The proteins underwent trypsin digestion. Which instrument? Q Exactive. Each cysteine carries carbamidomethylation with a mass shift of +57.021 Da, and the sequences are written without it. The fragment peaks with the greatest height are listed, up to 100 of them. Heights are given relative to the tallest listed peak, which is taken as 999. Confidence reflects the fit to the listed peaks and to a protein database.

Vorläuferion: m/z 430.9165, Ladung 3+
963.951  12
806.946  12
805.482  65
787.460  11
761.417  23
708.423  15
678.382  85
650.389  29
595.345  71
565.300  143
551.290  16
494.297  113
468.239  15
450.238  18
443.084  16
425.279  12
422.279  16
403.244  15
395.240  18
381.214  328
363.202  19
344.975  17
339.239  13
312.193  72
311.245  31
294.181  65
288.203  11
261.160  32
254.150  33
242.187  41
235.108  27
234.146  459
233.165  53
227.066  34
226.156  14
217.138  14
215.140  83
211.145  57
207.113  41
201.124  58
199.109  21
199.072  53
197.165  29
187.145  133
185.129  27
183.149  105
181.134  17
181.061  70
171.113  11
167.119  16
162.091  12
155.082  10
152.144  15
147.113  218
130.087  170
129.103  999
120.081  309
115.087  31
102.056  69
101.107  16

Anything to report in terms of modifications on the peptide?
The answer is no.

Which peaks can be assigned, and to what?
* 147.113 = y1
* 234.146 = y2
* 381.214 = y3
* 494.297 = y4
* 595.345 = y5
* 708.423 = y6
* 805.482 = y7
* 403.244 = y7^2+
* 129.103 = y1-H2O
* 130.087 = y1-NH3
* 363.202 = y3-H2O
* 227.066 = b2-H2O
* 565.300 = b5-H2O
* 678.382 = b6-H2O
* 102.056 = a1
* 183.149 = int PL-CO
* 187.145 = int LT-CO
* 207.113 = int FS-CO
* 211.145 = int PL
* 215.140 = int LT
* 226.156 = int KP
* 233.165 = int LF-CO
* 235.108 = int FS
* 242.187 = int LK
* 261.160 = int LF
* 294.181 = int PLT-H2O
* 312.193 = int PLT
* 339.239 = int LKP
* 425.279 = int PLTL
* 101.107 = immonium K
* 120.081 = immonium F

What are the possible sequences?
EDLKPLTLFSK (confidence 99%)

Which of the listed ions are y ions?
y1, y2, y3, y4, y5, y6 and y7.

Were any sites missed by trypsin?
Count: 0.